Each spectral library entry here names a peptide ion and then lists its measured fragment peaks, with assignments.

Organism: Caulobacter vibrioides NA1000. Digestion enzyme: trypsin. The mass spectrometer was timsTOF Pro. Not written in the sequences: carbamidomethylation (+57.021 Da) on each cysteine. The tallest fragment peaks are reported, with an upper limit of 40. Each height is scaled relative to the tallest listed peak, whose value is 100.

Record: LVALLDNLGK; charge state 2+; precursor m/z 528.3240
[284.194,13] b3
[301.654,2]
[326.130,2]
[342.202,3] internal LLD
[386.734,3] y7^2
[397.275,4] b4
[414.861,2]
[429.256,2]
[431.258,4] y4
[446.753,2]
[447.791,2]
[456.718,3]
[477.276,2]
[483.363,2]
[496.235,2]
[510.256,3]
[533.174,2]
[541.332,3]
[546.287,19] y5
[548.330,2]
[567.272,2]
[572.303,2]
[583.315,2]
[605.326,2]
[613.382,2]
[623.341,5]
[628.185,2]
[640.359,11]
[659.372,35] y6
[662.776,2]
[674.384,3]
[683.399,2]
[772.464,12] y7
[772.475,9]
[773.446,3]
[825.469,4] y8-H2O
[825.502,2]
[843.493,100] y8
[843.523,2]
[942.560,13] y9
Confidence: firm